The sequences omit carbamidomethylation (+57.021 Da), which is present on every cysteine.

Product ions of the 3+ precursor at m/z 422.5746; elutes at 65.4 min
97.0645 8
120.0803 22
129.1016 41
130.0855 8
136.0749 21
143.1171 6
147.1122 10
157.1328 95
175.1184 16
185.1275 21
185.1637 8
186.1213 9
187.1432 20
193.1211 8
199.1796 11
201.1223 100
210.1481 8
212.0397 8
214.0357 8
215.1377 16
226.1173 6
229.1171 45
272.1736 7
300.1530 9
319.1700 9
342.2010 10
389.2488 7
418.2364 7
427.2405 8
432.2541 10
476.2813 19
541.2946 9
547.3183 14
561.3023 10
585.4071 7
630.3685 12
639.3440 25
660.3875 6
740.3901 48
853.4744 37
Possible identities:
- ALDILTYSNKK (0.99)
PTMs: none; Precursor error: -0.6 ppm; Intensity explained: 74%; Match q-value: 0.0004
What each peak is: y(1)-H2O = 129.10, y(1)-NH3 = 130.09, imm(Y) = 136.07, y(1) = 147.11, a(2) = 157.13, b(2) = 185.13, internal LT-CO = 187.14, internal LD-CO = 201.12, internal LT = 215.14, internal LD = 229.12, b(3) = 300.15, internal LDI = 342.20, y(3) = 389.25, y(7)-H2O 2+ = 418.24, y(7) 2+ = 427.24, y(4) = 476.28, y(9) 2+ = 541.29, y(5) = 639.34, y(6) = 740.39, y(7) = 853.47

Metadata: Sample details: organism: bacterioplankton community (unclassified bacteria); material: seawater, 0.2-3 µm filter fraction (free-living bacteria); setting: coastal North Sea, 1 m depth, spring phytoplankton bloom; time: sampling day 7; time of day: 9 pm (late); fraction: gel slice 19. Proteins were digested with trypsin. For these measurements the instrument was Q Exactive and fragmentation was done by HCD.